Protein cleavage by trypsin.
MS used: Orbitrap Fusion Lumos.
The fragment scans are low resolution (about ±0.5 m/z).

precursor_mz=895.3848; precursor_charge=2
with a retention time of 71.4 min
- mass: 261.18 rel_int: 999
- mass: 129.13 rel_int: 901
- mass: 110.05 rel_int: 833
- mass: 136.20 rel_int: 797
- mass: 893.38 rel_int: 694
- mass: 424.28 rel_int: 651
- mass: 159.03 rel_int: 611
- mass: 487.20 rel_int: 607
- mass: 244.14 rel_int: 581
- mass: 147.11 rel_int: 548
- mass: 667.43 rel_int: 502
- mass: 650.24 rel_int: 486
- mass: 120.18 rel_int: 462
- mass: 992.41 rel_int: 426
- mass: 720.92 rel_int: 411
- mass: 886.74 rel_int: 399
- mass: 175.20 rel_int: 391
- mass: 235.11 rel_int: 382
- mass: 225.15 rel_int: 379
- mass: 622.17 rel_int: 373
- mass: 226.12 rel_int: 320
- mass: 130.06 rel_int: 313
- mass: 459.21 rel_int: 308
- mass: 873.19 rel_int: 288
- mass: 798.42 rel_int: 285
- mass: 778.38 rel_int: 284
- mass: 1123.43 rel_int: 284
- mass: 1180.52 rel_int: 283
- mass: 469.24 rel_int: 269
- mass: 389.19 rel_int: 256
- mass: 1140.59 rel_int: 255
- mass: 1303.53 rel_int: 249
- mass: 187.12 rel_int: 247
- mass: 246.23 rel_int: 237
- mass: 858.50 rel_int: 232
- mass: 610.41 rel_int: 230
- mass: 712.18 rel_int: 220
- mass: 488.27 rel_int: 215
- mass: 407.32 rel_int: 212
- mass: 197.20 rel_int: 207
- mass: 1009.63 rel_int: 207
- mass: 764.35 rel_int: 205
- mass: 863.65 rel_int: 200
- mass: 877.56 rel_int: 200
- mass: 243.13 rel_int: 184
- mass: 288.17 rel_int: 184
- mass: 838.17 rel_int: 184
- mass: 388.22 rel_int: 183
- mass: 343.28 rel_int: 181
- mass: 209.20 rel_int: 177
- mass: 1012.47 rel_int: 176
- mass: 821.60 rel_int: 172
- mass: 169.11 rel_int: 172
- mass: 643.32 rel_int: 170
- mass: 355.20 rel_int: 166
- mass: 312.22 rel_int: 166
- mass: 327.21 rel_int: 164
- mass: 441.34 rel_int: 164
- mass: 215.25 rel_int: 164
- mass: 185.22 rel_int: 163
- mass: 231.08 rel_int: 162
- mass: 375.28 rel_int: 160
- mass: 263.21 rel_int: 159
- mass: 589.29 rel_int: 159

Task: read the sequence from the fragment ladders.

The precursor, m/z 895.3848 with charge state 2+, has neutral mass 1788.755 Da.

y ladder from the C-terminus, baseline water + proton = 19.018:
y1 147.11: +128.09 = K/Q
y2 261.18: +114.07 = N
y3 424.28: +163.10 = Y
y4 610.41: +186.13 = W
y5 667.43: +57.02 = G
y6 798.42: +130.99 = M
y8 1012.47: +214.05 = a gap, perhaps D + V, or L/I + T
y9 1140.59: +128.12 = K/Q
y10 1303.53: +162.94 = Y
From the final y ion to the full peptide (MH+): 486.23 = a stretch of undetermined residues

b ladder as read from the N-terminus, with a proton (1.007) as the base:
b2 263.21: +262.20 = a gap, perhaps D + F, or D + M(+15.99), or M + M, or V + Y
b4 487.20: +223.99 = a gap, perhaps H + S
b5 650.24: +163.04 = Y
b6 778.38: +128.14 = K/Q
b7 893.38: +115.00 = D
b8 992.41: +99.03 = V
b9 1123.43: +131.02 = M
b10 1180.52: +57.09 = G

Reading, N- to C-terminus: [262.20 Da][223.99 Da]Y(K/Q)DVMGWYN(K/Q) (unresolved stretches are given as masses).

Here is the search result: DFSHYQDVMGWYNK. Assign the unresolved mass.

262.20 Da is DF, whose residues add up to 262.095.
223.99 Da is SH, whose residues add up to 224.091.
Total: 1788.757 Da calculated, 1788.755 Da from the precursor.

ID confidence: 0.99
Labelled peaks:
ion	m/z
Imm-H	110.05
Imm-F	120.18
y1-H2O	129.13
Imm-Y	136.20
y1	147.11
Imm-W	159.03
a2	235.11
y2-H2O	243.13
y2	261.18
b2	263.21
y3	424.28
a4	459.21
b4-H2O	469.24
b4	487.20
b4 13C	488.27
y4	610.41
y10-H2O(2+)	643.32
b5	650.24
y5	667.43
y11(2+)	720.92
y12(2+)	764.35
b6	778.38
y6	798.42
y13(2+)	838.17
parent-H2O(2+)	886.74
b7	893.38
b8	992.41
y8	1012.47
b9	1123.43
y9	1140.59
b10	1180.52
y10	1303.53